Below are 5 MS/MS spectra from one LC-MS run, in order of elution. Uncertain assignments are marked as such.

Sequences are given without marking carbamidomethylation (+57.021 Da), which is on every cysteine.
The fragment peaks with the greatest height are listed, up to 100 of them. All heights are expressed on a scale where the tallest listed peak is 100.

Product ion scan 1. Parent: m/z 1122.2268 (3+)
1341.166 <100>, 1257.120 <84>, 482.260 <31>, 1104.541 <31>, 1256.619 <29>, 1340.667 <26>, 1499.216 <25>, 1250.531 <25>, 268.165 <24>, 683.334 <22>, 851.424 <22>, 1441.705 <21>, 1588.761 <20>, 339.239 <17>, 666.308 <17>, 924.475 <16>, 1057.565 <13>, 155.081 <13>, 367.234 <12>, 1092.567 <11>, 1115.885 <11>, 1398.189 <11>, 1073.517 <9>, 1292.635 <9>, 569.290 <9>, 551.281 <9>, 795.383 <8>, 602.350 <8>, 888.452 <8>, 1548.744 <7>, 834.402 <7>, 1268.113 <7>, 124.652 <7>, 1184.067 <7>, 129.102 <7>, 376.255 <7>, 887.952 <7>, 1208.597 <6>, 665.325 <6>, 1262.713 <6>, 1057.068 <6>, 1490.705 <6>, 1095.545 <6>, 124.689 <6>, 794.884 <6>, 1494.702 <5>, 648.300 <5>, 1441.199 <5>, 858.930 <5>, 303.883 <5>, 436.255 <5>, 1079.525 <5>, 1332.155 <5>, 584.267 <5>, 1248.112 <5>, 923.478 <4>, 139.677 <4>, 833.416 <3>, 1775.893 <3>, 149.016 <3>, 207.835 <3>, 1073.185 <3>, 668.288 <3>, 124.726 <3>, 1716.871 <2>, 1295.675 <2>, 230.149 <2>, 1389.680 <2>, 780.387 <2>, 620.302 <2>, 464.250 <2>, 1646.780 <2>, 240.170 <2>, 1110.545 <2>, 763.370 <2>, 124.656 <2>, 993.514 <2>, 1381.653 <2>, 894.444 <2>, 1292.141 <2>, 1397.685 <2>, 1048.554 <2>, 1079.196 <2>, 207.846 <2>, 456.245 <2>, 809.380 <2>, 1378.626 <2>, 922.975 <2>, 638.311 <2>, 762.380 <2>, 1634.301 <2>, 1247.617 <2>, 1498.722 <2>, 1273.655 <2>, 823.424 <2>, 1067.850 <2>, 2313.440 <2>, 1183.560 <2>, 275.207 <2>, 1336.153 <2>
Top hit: PGLVDSNPAPPESQ(deam)EKKPLKPCCACPETKK at M+1
Estimated confidence: 0.50
Alternative assignments: PGLVDSNPAPPESQEKKPLKPCCACPETKK at M+2 [0.35]
A deamidated peptide is hard to tell from a heavier isotope of the unmodified one.
What each peak is under the best match: 129.102 is y1-H2O; 155.081 is b2; 230.149 is internal-TK; 240.170 is a3; 268.165 is b3; 275.207 is y2; 339.239 is a4; 367.234 is b4; 376.255 is y3; 456.245 is internal-PETK; 464.250 is b5-H2O; 482.260 is b5; 551.281 is b6-H2O; 569.290 is b6; 602.350 is y5; 665.325 is b7-H2O; 666.308 is b7-NH3; 683.334 is b7; 762.380 is y6; 763.370 is b8-NH3; 780.387 is b8; 794.884 is y13++; 795.383 is y13++ M+1; 833.416 is y7; 834.402 is b9-NH3; 851.424 is b9; 858.930 is y14++; 888.452 is b17++; 922.975 is y15++; 923.478 is y15++ M+1; 993.514 is b19++; 1048.554 is b20-H2O++; 1057.565 is b20++; 1095.545 is y18++; 1115.885 is parent-H2O+++; 1208.597 is y20++; 1248.112 is y21-H2O++; 1250.531 is y10; 1257.120 is y21++; 1292.635 is y22++; 1332.155 is y23-H2O++; 1341.166 is y23++; 1378.626 is y11; 1381.653 is b25++; 1389.680 is y24-NH3++; 1398.189 is y24++; 1441.705 is y25++; 1490.705 is y26-NH3++; 1494.702 is b27++; 1499.216 is y26++; 1548.744 is y27++; 1588.761 is y13; 1716.871 is y14; 1775.893 is b17

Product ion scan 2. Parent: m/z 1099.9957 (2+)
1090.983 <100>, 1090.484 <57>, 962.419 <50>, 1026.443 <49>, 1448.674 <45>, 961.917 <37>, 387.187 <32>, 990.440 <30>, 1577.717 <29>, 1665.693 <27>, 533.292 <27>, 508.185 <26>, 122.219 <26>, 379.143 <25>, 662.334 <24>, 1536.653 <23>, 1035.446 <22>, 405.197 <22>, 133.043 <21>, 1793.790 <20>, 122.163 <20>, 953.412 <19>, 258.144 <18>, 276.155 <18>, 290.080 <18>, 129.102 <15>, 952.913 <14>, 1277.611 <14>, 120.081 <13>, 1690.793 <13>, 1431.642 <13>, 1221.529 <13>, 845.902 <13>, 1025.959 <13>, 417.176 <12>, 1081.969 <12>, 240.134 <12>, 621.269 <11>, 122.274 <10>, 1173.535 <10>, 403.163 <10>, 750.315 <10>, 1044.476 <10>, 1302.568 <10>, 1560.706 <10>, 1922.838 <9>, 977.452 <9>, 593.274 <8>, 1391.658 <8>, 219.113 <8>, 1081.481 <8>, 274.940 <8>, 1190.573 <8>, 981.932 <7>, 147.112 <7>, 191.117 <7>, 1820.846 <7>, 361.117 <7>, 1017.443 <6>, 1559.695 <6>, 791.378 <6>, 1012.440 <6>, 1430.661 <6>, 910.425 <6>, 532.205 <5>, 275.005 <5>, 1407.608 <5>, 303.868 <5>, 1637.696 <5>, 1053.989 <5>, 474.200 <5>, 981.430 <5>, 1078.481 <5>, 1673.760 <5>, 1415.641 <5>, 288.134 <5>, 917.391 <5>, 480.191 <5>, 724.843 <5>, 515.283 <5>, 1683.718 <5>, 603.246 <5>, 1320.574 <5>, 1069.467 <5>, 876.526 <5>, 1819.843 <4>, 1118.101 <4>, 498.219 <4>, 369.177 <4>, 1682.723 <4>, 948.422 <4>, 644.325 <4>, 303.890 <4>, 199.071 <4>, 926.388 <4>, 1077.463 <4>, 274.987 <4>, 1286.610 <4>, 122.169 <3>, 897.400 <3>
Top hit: FACELEGNSGRWEEKEEK at M+1
Estimated confidence: 0.99
Alternative assignments: none in contention
Modified residues: only the fixed ones
What each peak is: 120.081 is F immonium; 129.102 is y1-H2O; 133.043 is C(cam) immonium; 147.112 is y1; 191.117 is a2; 219.113 is b2; 258.144 is y2-H2O; 276.155 is y2; 290.080 is internal-CE; 361.117 is internal-ACE; 379.143 is b3; 387.187 is y3-H2O; 403.163 is internal-CEL; 405.197 is y3; 474.200 is internal-ACEL; 480.191 is a4; 508.185 is b4; 515.283 is y4-H2O; 532.205 is internal-CELE; 533.292 is y4; 593.274 is a5; 621.269 is b5; 644.325 is y5-H2O; 662.334 is y5; 724.843 is y12++; 750.315 is b6; 791.378 is y6; 845.902 is y14++; 897.400 is b15++; 910.425 is y15++; 952.913 is b16-H2O++; 953.412 is b16-NH3++; 961.917 is b16++; 962.419 is b16++ M+1; 977.452 is y7; 981.430 is y16-H2O++; 981.932 is y16-NH3++; 990.440 is y16++; 1017.443 is b17-H2O++; 1025.959 is y17++; 1026.443 is b17++; 1090.484 is parent-H2O++; 1090.983 is parent-NH3++; 1190.573 is y9; 1221.529 is b11; 1277.611 is y10; 1391.658 is y11; 1407.608 is b12; 1430.661 is y12-H2O; 1431.642 is y12-NH3; 1448.674 is y12; 1536.653 is b13; 1559.695 is y13-H2O; 1560.706 is y13-H2O M+1; 1577.717 is y13; 1637.696 is a14; 1665.693 is b14; 1673.760 is y14-NH3; 1690.793 is y14; 1793.790 is b15; 1819.843 is y15; 1820.846 is y15 M+1; 1922.838 is b16

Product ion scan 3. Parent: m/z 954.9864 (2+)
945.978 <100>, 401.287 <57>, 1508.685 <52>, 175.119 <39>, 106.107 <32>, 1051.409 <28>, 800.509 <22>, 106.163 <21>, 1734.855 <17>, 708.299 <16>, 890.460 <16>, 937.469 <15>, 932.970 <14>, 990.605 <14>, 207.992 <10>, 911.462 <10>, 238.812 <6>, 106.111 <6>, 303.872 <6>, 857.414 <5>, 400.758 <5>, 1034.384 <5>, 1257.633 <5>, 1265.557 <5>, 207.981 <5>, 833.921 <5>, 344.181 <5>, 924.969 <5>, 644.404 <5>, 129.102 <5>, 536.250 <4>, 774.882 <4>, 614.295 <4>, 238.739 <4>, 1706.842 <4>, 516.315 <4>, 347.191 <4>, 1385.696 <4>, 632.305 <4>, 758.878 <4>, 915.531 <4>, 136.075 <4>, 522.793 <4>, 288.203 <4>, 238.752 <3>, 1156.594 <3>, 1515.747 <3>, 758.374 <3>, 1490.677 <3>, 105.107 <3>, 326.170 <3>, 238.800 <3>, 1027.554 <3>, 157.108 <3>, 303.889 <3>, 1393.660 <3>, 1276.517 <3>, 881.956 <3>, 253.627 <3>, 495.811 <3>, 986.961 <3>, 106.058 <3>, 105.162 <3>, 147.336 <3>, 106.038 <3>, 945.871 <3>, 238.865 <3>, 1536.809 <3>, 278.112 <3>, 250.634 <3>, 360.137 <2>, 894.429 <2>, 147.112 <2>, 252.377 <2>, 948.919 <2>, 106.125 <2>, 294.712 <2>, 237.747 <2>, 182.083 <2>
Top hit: ELTYQTEEDRKN(deam)ILR
Estimated confidence: 0.50
Alternative assignments: ELTYQTEEDRKN(deam)LLR [0.50]
Mass alone cannot separate the I and L versions.
What each peak is under the best match: 136.075 is Y immonium; 157.108 is y1-H2O; 175.119 is y1; 288.203 is y2; 326.170 is b3-H2O; 344.181 is b3; 360.137 is internal-TEE; 401.287 is y3; 516.315 is y4; 522.793 is y8++; 644.404 is y5; 774.882 is y12-NH3++; 800.509 is y6; 833.921 is y13++; 881.956 is y14-NH3++; 890.460 is y14++; 915.531 is y7; 945.978 is parent-H2O++; 1027.554 is y8-NH3; 1156.594 is y9-NH3; 1257.633 is y10-NH3; 1265.557 is b10; 1385.696 is y11-NH3; 1393.660 is b11; 1490.677 is b12-H2O; 1508.685 is b12; 1734.855 is b14

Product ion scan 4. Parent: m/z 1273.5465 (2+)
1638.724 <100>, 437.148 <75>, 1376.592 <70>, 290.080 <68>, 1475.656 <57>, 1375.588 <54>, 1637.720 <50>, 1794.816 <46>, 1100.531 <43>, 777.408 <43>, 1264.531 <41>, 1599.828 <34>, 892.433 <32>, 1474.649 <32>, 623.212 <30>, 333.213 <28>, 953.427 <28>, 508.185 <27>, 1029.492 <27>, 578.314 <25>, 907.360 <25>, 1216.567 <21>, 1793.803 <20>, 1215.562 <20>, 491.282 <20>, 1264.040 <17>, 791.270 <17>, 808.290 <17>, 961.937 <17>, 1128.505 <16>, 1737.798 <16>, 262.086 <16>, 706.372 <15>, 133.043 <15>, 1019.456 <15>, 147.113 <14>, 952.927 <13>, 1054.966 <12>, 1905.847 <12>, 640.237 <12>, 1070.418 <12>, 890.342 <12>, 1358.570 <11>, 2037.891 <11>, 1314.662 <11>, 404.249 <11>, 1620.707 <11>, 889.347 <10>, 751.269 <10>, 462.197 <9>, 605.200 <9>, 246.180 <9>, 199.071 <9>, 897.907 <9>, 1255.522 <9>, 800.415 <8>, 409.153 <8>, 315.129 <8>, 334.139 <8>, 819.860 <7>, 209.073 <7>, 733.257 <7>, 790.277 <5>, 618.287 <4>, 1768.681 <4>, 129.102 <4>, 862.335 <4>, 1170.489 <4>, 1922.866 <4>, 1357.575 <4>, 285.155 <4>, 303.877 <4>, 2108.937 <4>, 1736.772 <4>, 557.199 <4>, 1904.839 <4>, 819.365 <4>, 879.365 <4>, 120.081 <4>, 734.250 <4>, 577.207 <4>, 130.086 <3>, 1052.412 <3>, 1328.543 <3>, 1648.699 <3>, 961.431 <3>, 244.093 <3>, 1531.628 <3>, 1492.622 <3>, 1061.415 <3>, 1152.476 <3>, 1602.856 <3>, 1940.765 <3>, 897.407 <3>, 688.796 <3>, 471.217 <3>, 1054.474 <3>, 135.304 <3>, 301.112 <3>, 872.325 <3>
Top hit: CEFADQGVYVCDAHDAQSSASVK at M+2
Estimated confidence: 0.99
Alternative assignments: none in contention
Modified residues: only the fixed ones
What each peak is: 120.081 is F immonium; 129.102 is y1-H2O; 130.086 is y1-NH3; 133.043 is a1; 147.113 is y1; 244.093 is internal-DQ; 246.180 is y2; 262.086 is a2; 285.155 is internal-QGV; 290.080 is b2; 301.112 is internal-DQG; 315.129 is internal-ADQ; 333.213 is y3; 334.139 is internal-FAD; 404.249 is y4; 409.153 is a3; 437.148 is b3; 462.197 is internal-FADQ; 491.282 is y5; 508.185 is b4; 578.314 is y6; 605.200 is b5-H2O; 623.212 is b5; 706.372 is y7; 733.257 is b6-H2O; 734.250 is b6-NH3; 751.269 is b6; 777.408 is y8; 790.277 is b7-H2O; 791.270 is b7-NH3; 808.290 is b7; 819.365 is y15++; 819.860 is y15++ M+1; 879.365 is a8; 889.347 is b8-H2O; 890.342 is b8-H2O M+1; 892.433 is y9; 897.407 is y17++; 897.907 is y17++ M+1; 907.360 is b8; 952.927 is y18-NH3++; 953.427 is y18-NH3++ M+1; 961.431 is y18++; 961.937 is y18++ M+1; 1029.492 is y10; 1052.412 is b9-H2O; 1054.474 is y20++; 1070.418 is b9; 1100.531 is y11; 1215.562 is y12; 1216.567 is y12 M+1; 1357.575 is y13-H2O; 1358.570 is y13-NH3; 1375.588 is y13; 1376.592 is y13 M+1; 1474.649 is y14; 1475.656 is y14 M+1; 1620.707 is y15-NH3; 1637.720 is y15; 1638.724 is y15 M+1; 1736.772 is y16; 1793.803 is y17; 1794.816 is y17 M+1; 1904.839 is y18-NH3; 1905.847 is y18-NH3 M+1

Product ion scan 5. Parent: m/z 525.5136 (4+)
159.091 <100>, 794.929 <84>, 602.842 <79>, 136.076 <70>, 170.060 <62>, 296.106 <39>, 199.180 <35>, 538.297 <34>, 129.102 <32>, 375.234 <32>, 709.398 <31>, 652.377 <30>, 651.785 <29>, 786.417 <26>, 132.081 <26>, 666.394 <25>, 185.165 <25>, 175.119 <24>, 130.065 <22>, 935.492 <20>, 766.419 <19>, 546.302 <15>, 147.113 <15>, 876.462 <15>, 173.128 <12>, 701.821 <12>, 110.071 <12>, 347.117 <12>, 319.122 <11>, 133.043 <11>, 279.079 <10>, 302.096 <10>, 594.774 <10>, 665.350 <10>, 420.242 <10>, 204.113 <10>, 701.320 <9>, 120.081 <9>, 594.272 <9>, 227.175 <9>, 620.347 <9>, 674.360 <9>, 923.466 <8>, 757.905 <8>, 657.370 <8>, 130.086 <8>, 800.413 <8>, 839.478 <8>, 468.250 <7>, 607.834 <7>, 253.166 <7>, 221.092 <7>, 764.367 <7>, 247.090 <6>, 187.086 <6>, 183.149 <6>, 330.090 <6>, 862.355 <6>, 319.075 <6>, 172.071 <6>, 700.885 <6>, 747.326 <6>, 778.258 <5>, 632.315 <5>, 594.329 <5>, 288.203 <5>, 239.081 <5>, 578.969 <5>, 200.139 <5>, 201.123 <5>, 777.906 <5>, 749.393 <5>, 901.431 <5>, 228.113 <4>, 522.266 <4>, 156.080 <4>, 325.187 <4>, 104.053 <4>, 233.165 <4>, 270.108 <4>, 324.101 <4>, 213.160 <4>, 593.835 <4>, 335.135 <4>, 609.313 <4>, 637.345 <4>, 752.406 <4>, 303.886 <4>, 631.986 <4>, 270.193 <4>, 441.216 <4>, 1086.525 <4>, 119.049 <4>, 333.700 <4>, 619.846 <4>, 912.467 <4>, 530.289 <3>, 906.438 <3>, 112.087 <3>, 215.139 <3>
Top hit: WCYGNNVLRPGDKYSLR at M+1
Estimated confidence: 0.99
Alternative assignments: none in contention
Modified residues: only the fixed ones
What each peak is: 112.087 is R-NH3 immonium; 133.043 is C(cam) immonium; 136.076 is Y immonium; 159.091 is W immonium; 172.071 is internal-GN; 173.128 is internal-SL-CO; 175.119 is y1; 185.165 is internal-VL-CO; 201.123 is internal-SL; 213.160 is internal-VL; 221.092 is internal-YG; 270.108 is internal-PGD; 270.193 is y2-H2O; 288.203 is y2; 296.106 is internal-CY-CO; 319.122 is a2; 324.101 is internal-CY; 325.187 is y5-NH3++; 333.700 is y5++; 335.135 is internal-YGN; 347.117 is b2; 375.234 is y3; 468.250 is y8++; 530.289 is y14+++; 538.297 is y4; 546.302 is y9++; 593.835 is y10-H2O++; 594.329 is y10-NH3++; 602.842 is y10++; 652.377 is y11++; 666.394 is y5; 700.885 is y12-NH3++; 709.398 is y12++; 757.905 is y13-NH3++; 766.419 is y13++; 778.258 is b6-NH3; 786.417 is y14-NH3++; 794.929 is y14++; 876.462 is y15++; 935.492 is y8

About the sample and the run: Sample from Homo sapiens. Recorded for this sample: material: right atrium biopsy; clinical group: mitral valve regurgitation; fraction: 6. Proteins were digested with trypsin. Acquired on Q Exactive with HCD.